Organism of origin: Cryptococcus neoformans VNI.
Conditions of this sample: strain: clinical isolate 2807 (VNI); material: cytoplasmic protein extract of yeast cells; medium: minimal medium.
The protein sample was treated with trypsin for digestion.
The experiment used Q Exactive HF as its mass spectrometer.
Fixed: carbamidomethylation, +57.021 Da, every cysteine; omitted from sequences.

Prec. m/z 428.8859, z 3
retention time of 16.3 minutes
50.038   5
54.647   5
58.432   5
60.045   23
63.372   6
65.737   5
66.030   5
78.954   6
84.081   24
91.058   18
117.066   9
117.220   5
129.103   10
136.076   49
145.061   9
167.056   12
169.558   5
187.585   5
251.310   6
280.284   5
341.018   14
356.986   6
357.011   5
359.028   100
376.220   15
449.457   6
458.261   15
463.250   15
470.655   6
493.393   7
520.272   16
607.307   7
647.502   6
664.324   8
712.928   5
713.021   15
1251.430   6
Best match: KIESYGSGSGATK
Confidence: 99%
Also possible: none found
Formula: C54H89N15O21
Theoretical neutral mass: 1283.6357 Da
Share of listed intensity explained: 39%
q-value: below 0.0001
Source protein: Peptidyl-prolyl cis-trans isomerase (CNAG_03627, J9VN56)
Position in protein: 139-151
Stretches of unproven order: K1-S4, G10-K13
Ion assignments: 60.045: imm(S); 84.081: imm(K-NH3); 129.103: y(1)-H2O; 136.076: imm(Y); 376.220: y(4); 458.261: b(4); 463.250: y(5); 520.272: y(6); 607.307: y(7); 664.324: y(8)